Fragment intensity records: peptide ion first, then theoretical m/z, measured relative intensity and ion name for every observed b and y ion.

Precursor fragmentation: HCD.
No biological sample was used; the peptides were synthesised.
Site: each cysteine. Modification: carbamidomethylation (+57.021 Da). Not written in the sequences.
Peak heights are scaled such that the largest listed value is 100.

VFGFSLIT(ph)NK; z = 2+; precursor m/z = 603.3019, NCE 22
[
	147.113|2 [y1]
	247.144|47 [b2]
	261.156|3 [y2]
	304.166|13 [b3]
	442.170|9 [y3]
	451.234|9 [b4]
	480.234|4 [y8++]
	538.266|2 [b5]
	553.768|26 [y9++]
	555.254|7 [y4]
	651.350|5 [b6]
	668.338|7 [y5]
	755.370|32 [y6]
	764.434|7 [b7]
	902.438|9 [y7]
	959.460|100 [y8]
	1106.528|12 [y9]
]

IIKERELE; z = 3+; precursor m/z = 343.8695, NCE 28
[
	148.060|40 [y1]
	227.175|8 [b2]
	261.145|6 [y2]
	385.232|24 [b6++]
	402.217|65 [y6++]
	441.774|6 [b7++]
	458.759|85 [y7++]
	546.288|16 [y4]
	675.331|100 [y5]
	769.457|32 [b6]
	803.426|63 [y6]
]

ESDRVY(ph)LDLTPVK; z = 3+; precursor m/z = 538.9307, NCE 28
[
	147.113|28 [y1]
	246.181|6 [y2]
	343.234|100 [y3]
	444.282|56 [y4]
	557.366|29 [y5]
	587.278|8 [b5]
	672.393|90 [y6]
	699.855|20 [y11++]
	743.371|25 [y12++]
	785.477|58 [y7]
	830.308|7 [b6]
	1028.506|25 [y8]
]

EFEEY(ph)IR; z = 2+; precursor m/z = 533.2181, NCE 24
[
	175.119|28 [y1]
	277.118|19 [b2]
	288.203|36 [y2]
	330.641|1 [y4++]
	395.163|23 [y5++]
	406.161|4 [b3]
	468.697|14 [y6++]
	531.233|77 [y3]
	660.275|100 [y4]
	789.318|48 [y5]
	936.386|3 [y6]
]

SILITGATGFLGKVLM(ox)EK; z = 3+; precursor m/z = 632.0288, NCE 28
[
	147.113|2 [y1]
	201.123|43 [b2]
	276.155|2 [y2]
	314.207|37 [b3]
	423.191|3 [y3]
	427.292|5 [b4]
	528.339|3 [b5]
	536.275|3 [y4]
	569.320|3 [y10++]
	619.844|6 [y11++]
	635.343|2 [y5]
	655.363|6 [y12++]
	683.874|35 [y13++]
	734.397|100 [y14++]
	763.438|1 [y6]
	790.939|44 [y15++]
	820.460|7 [y7]
	847.482|54 [y16++]
	933.544|4 [y8]
	1080.612|1 [y9]
	1137.634|3 [y10]
	1238.681|2 [y11]
]

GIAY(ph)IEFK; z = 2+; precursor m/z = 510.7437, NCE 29
[
	147.113|7 [y1]
	171.113|20 [b2]
	242.150|4 [b3]
	294.181|14 [y2]
	423.224|7 [y3]
	425.691|9 [y6++]
	482.233|3 [y7++]
	536.308|8 [y4]
	779.338|20 [y5]
	850.375|100 [y6]
]

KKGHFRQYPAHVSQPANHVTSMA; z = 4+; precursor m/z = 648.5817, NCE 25
[
	129.102|50 [b2++]
	221.095|36 [y2]
	308.127|14 [y3]
	409.175|21 [y4]
	450.911|50 [b11+++]
	464.221|29 [y9++]
	483.934|50 [b12+++]
	512.944|36 [b13+++]
	555.630|100 [b14+++]
	607.333|14 [b10++]
	611.660|7 [b16+++]
	613.293|14 [y17+++]
	621.301|7 [y12++]
	649.675|14 [b17+++]
	675.863|71 [b11++]
	695.361|57 [b18+++]
	725.397|29 [b12++]
	728.384|93 [b19+++]
	762.066|57 [b20+++]
	768.913|14 [b13++]
	791.077|86 [b21+++]
	821.741|43 [y22+++]
	832.942|36 [b14++]
	834.757|21 [b22+++]
	927.435|71 [y9]
	974.008|7 [b17++]
	1142.526|7 [y11]
]

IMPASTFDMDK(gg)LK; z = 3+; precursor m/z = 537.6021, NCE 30
[
	147.113|17 [y1]
	245.132|25 [b2]
	260.197|10 [y2]
	374.705|3 [y5++]
	413.222|3 [b4]
	432.218|3 [y6++]
	502.335|21 [y3]
	599.792|5 [y9++]
	617.362|41 [y4]
	635.311|3 [y10++]
	683.837|100 [y11++]
	748.402|33 [y5]
	863.429|47 [y6]
	1010.498|28 [y7]
	1111.545|18 [y8]
	1198.577|40 [y9]
	1269.614|15 [y10]
]

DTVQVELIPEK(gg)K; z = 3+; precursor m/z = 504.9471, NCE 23
[
	147.113|2 [y1]
	217.082|8 [b2]
	308.177|54 [y4++]
	316.150|1 [b3]
	364.719|3 [y5++]
	389.251|3 [y2]
	444.209|3 [b4]
	518.293|2 [y3]
	535.316|2 [y8++]
	543.277|4 [b5]
	599.346|7 [y9++]
	615.346|100 [y4]
	648.880|11 [y10++]
	672.320|16 [b6]
	728.430|4 [y5]
	785.404|29 [b7]
	841.514|2 [y6]
	898.488|3 [b8]
	970.557|1 [y7]
	1069.625|1 [y8]
]

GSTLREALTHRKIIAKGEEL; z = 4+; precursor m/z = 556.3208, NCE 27
[
	132.102|58 [y1]
	145.061|17 [b2]
	465.609|17 [y12+++]
	488.620|17 [b13+++]
	526.314|17 [b14+++]
	526.982|17 [y14+++]
	549.993|17 [b15+++]
	622.030|8 [y16+++]
	644.336|17 [b6]
	646.341|25 [y6]
	647.385|33 [y11++]
	654.713|25 [b18+++]
	659.725|25 [y17+++]
	675.884|17 [b12++]
	693.408|100 [y18+++]
	697.727|83 [b19+++]
	697.909|58 [y12++]
	715.373|25 [b7]
	732.426|8 [b13++]
	754.451|17 [y13++]
	759.425|17 [y7]
	828.457|8 [b8]
]

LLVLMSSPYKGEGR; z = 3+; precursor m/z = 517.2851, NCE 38
[
	175.119|16 [y1]
	181.095|1 [y3++]
	227.175|99 [b2]
	232.140|33 [y2]
	273.653|2 [y5++]
	326.244|18 [b3]
	355.185|6 [y6++]
	361.183|3 [y3]
	403.711|64 [y7++]
	418.204|47 [y4]
	447.227|32 [y8++]
	490.743|26 [y9++]
	546.299|36 [y5]
	556.264|52 [y10++]
	612.806|34 [y11++]
	659.857|3 [b12++]
	662.340|11 [y12++]
	709.363|24 [y6]
	718.882|2 [y13++]
	806.416|100 [y7]
	893.448|31 [y8]
	980.480|82 [y9]
	1111.520|44 [y10]
	1224.604|8 [y11]
]

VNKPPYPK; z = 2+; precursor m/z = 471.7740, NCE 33
[
	147.113|7 [y1]
	214.119|8 [b2]
	244.166|25 [y2]
	301.171|4 [y5++]
	365.218|3 [y6++]
	407.229|4 [y3]
	422.240|7 [y7++]
	439.266|1 [b4]
	504.282|10 [y4]
	601.334|100 [y5]
	699.382|3 [b6]
	729.429|18 [y6]
	843.472|16 [y7]
]